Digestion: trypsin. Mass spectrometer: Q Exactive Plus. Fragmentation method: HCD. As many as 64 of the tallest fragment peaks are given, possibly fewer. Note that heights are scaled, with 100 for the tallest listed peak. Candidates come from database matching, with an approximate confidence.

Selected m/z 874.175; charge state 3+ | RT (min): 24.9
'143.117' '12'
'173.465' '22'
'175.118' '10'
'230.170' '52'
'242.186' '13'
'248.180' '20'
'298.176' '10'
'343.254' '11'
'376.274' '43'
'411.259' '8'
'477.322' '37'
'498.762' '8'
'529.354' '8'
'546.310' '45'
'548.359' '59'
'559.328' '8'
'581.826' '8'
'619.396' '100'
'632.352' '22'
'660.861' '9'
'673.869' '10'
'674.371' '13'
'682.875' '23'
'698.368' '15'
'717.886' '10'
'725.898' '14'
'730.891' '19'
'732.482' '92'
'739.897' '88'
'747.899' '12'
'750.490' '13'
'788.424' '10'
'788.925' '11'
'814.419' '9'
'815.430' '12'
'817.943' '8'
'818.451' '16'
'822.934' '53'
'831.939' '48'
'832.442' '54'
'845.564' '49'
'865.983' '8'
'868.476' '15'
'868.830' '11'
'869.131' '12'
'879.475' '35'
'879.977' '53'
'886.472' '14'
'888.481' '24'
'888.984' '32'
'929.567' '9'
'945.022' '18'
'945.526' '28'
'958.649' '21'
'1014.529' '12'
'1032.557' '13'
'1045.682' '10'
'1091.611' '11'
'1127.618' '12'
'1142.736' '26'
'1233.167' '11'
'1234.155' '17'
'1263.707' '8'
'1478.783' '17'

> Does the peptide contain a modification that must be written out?
Yes. On the peptide: a TMT 6/10/11-plex tag on the N-terminus, a TMT 6/10/11-plex tag on K2, deamidation on Q4 and a TMT 6/10/11-plex tag on K18.

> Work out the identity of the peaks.
230.170 (cleaved tag), 298.176 (PSL internal), 376.274 (y1), 411.259 (PSLI internal), 477.322 (y2), 546.310 (b5 2+), 548.359 (y3), 581.826 (b6 2+), 619.396 (y4), 632.352 (b7 2+), 673.869 (b8-H2O 2+), 674.371 (b8-H2O 2+ isotope), 682.875 (b8 2+), 730.891 (b9-H2O 2+), 732.482 (y5), 739.897 (b9 2+), 750.490 (b2), 788.424 (b10 2+), 788.925 (b10 2+ isotope), 822.934 (b11-H2O 2+), 831.939 (b11 2+), 832.442 (b11 2+ isotope), 845.564 (y6), 879.475 (b12-H2O 2+), 879.977 (b12-H2O 2+ isotope), 888.481 (b12 2+), 888.984 (b12 2+ isotope), 945.022 (b13 2+), 945.526 (b13 2+ isotope), 958.649 (y7), 1045.682 (y8), 1091.611 (b5), 1142.736 (y9), 1263.707 (b7), 1478.783 (b9)

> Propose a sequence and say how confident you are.
[+229.1629]-YK[+229.1629]PQ[+0.9840]DATTNPSLILAATK[+229.1629] 0.95